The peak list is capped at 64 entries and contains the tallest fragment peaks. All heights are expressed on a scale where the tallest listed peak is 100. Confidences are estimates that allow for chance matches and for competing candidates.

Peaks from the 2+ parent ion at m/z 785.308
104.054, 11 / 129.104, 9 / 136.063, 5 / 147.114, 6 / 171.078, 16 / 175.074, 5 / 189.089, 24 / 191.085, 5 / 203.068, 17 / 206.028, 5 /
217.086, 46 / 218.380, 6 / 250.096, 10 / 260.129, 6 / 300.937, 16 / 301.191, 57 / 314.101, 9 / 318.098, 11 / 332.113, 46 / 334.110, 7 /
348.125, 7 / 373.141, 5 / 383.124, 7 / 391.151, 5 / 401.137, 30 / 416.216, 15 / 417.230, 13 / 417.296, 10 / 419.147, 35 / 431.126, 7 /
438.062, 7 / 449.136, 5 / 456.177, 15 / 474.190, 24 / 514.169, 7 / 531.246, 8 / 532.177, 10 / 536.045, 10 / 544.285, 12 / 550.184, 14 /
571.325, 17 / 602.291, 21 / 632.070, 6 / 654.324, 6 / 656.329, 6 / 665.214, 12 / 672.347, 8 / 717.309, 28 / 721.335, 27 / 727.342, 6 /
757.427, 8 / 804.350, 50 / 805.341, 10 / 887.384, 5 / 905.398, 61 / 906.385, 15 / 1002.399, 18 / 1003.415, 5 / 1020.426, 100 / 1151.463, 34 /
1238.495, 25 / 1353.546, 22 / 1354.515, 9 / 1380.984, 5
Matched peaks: 104.054 -> imm. M; 129.104 -> y1-H2O; 147.114 -> y1; 175.074 -> int. DS-CO; 189.089 -> a2; 203.068 -> int. DS; 217.086 -> b2; 301.191 -> y3; 314.101 -> b3-H2O; 318.098 -> int. DDS; 332.113 -> b3; 334.110 -> int. DSM; 348.125 -> int. MDT; 391.151 -> a4; 401.137 -> b4-H2O; 416.216 -> y4; 419.147 -> b4; 449.136 -> int. DDSM; 531.246 -> y5; 532.177 -> b5-H2O; 550.184 -> b5; 602.291 -> y6; 665.214 -> b6; 717.309 -> y7; 804.350 -> y8; 887.384 -> y9-H2O; 905.398 -> y9; 1002.399 -> y10-H2O; 1003.415 -> y10-NH3; 1020.426 -> y10; 1151.463 -> y11; 1238.495 -> y12; 1353.546 -> y13
Best hit: TDDSMDTSDADDGPK
Confidence in the match: 99%
Calculated monoisotopic mass: 1568.5784 Da | Share of listed intensity explained: 71% | Backbone bonds with an ion: 12 of 14 | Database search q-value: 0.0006 | Cleavage: one end was not made by the enzyme | Order taken from the database: T1-D2, G13-P14

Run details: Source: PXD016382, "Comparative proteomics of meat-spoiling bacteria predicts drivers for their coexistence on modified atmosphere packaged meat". Recorded for this sample: material: bacterial cells; medium: meat simulation medium; time: exponential growth phase. Protease used: trypsin. Spectra from Q Exactive HF-X, fragmentation method HCD.